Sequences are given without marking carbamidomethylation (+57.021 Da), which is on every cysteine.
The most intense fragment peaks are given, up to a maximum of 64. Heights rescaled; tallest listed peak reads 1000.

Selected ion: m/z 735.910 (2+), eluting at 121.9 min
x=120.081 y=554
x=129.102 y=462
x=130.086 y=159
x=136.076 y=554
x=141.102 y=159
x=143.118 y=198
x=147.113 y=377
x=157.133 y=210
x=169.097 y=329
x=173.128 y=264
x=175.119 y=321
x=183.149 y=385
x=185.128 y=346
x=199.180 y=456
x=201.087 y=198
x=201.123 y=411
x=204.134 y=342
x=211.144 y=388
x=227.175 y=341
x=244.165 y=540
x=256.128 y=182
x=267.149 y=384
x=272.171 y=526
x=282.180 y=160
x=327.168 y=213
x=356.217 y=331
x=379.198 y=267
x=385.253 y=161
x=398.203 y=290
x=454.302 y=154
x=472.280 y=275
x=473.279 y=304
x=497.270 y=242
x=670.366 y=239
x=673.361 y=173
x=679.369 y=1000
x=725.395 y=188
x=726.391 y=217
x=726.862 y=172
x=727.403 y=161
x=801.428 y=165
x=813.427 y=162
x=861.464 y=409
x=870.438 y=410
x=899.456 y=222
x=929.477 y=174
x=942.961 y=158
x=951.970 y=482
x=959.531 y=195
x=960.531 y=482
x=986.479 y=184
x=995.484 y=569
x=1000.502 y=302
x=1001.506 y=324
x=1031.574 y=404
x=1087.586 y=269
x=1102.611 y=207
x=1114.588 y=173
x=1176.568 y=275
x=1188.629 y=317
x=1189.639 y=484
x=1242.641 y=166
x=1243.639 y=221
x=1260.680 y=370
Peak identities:
147.113  y1
861.464  y8
960.531  y9
1031.574  y10
1102.611  y11
1189.639  y12
1260.680  y13
679.369  y14^2
211.144  b2
282.180  b3
129.102  y1-H2O
130.086  y1-NH3
201.123  y2-NH3
1243.639  y13-NH3
670.366  y14-H2O^2
183.149  a2
727.403  p-NH3^2
256.128  internal PAS
327.168  internal PASA
398.203  internal PASAA
497.270  internal PASAAV
Candidate sequences: {"IPASAAVNTTVDLAK": 0.99}
Modified residues: none | Chemical formula: C64H111N17O22 | Matched intensity: 37% | Backbone bonds with an ion: 8 of 14
Further peaks fit a co-eluting peptide: IIEITSSPDQPLR [z=2] - y1 175.119, b2 227.175, b3 356.217, y3 385.253, y6 725.395, y8 899.456, y9 1000.502

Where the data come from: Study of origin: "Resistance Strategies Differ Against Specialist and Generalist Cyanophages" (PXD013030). Sample conditions: organism: Synechococcus; treatment: cyanophage infection. Protease: trypsin. How were the spectra acquired? On Q Exactive, using HCD.